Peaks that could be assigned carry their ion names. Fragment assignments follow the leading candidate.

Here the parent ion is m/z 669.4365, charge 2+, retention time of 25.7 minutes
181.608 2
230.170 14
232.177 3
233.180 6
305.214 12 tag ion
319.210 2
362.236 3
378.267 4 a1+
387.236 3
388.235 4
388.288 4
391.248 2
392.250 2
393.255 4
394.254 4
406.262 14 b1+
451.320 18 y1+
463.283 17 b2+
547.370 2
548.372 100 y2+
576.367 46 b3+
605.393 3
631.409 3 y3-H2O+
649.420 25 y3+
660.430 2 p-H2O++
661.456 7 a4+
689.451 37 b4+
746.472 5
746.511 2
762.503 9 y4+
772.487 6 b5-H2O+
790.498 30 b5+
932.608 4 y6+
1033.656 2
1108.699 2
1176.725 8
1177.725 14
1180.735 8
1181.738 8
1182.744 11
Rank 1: [TMTpro]-TGLITPK[TMTpro] (99%)
Mods: a TMTpro tag on the N-terminus and a TMTpro tag on K7 | Chemical formula: C49[13C]14H110N10[15N]4O16 | Precursor mass error: +0.7 ppm | Explained intensity: 73% | Backbone bonds with an ion: 6 of 6 | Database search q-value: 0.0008 | Protein match: DNA mismatch repair protein Msh6 (MSH6, P52701) | Measured neutral mass: 1336.858 Da

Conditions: Origin (species): Homo sapiens. Conditions of this sample: material: Merkel cell carcinoma cells. Peptides were produced with trypsin as the protease. Fragmentation was carried out by HCD, with Orbitrap Eclipse as the instrument.